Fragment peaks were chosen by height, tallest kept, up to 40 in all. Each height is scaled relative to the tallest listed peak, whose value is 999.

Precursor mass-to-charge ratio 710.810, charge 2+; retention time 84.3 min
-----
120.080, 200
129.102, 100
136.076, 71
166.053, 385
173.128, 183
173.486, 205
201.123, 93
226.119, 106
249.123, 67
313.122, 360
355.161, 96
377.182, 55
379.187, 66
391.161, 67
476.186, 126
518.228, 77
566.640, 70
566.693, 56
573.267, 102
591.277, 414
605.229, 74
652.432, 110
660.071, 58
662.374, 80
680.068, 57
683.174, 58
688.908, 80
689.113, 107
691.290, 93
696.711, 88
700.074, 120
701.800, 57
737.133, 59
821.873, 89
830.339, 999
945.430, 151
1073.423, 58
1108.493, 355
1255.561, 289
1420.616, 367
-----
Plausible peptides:
- TVFDQPQEYFM[Oxidation] (confidence 99%)
Elemental formula: C65H89N13O21S
Intensity explained: 75%
Protein: DnaJ homolog subfamily A member 3, mitochondrial (DNAJA3, Q96EY1)
Taxon: Homo sapiens
Order taken from the database: T1-V2, D4-Q5, P6-Q7
Marked peaks: 120.080 = imm. F | 136.076 = imm. Y | 166.053 = y1 | 173.128 = a2 | 201.123 = b2 | 226.119 = internal QP | 249.123 = y2-64 | 313.122 = y2 | 355.161 = internal PQE | 391.161 = internal FDQ | 476.186 = y3 | 518.228 = internal PQEY | 573.267 = b5-18 | 591.277 = b5 | 605.229 = y4 | 701.800 = p-18^2 | 830.339 = y6 | 945.430 = b8 | 1073.423 = y8 | 1108.493 = b9 | 1255.561 = b10 | 1420.616 = p

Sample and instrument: The biological material was derived from Homo sapiens. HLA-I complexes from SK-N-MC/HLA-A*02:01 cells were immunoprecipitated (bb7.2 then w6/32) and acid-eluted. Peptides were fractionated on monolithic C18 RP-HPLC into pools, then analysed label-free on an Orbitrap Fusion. Sample details: run type: fraction series; strain: SK-N-MC expressing HLA-A*02:01; material: cells; health: Ewing sarcoma; treatment: untreated; extract: HLA class I peptides (bb7.2 immunoprecipitation); fraction: 9. No protease was used to prepare these peptides. Data were collected on Orbitrap Fusion.